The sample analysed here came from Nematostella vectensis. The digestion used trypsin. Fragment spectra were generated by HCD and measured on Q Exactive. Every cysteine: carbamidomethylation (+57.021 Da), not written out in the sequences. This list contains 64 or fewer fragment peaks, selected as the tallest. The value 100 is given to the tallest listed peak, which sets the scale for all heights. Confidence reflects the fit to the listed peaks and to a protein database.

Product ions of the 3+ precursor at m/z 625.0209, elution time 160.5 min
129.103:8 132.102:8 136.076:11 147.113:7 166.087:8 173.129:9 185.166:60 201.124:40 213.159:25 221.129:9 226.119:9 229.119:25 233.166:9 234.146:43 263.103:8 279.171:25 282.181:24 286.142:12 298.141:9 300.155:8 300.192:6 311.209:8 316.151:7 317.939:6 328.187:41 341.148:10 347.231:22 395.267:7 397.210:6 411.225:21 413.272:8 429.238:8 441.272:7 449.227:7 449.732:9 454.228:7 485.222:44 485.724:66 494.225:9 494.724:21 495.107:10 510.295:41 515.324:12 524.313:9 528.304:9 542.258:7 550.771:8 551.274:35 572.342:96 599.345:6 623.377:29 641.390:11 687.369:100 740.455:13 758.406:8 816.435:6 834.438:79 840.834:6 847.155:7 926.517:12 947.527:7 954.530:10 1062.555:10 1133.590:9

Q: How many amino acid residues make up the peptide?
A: A total of 18 residues.

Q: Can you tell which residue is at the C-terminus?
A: Lysine (K)

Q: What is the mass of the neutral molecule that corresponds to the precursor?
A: Mass (neutral) 1872.041 Da, computed as (m/z − 1.00728) × 3.

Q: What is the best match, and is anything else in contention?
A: VLDLSIVADLFDGPALSK (near certain)

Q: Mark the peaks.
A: 129.103 = y1-18, 147.113 = y1, 185.166 = a2, 201.124 = y4-17^2, 213.159 = b2, 226.119 = GPA internal, 229.119 = LD internal, 234.146 = y2, 263.103 = FD internal, 282.181 = PAL internal, 286.142 = VAD internal, 298.141 = DLS-18 internal, 300.155 = ADL internal, 300.192 = a3, 316.151 = DLS internal, 328.187 = b3, 341.148 = DGPA internal, 347.231 = y3, 429.238 = LDLS internal, 441.272 = b4, 510.295 = b5-18, 515.324 = y5, 528.304 = b5, 572.342 = y6, 623.377 = b6-18, 641.390 = b6, 687.369 = y7, 740.455 = b7, 816.435 = y8-18, 834.438 = y8, 926.517 = b9, 947.527 = y9, 1062.555 = y10, 1133.590 = y11

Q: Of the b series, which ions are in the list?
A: b2, b3, b4, b5, b6, b7 and b9.

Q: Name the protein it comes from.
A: Fumarylacetoacetase (NEMVEDRAFT_v1g241460, A7RY01), residues 40 to 57.

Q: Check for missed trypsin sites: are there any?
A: Zero.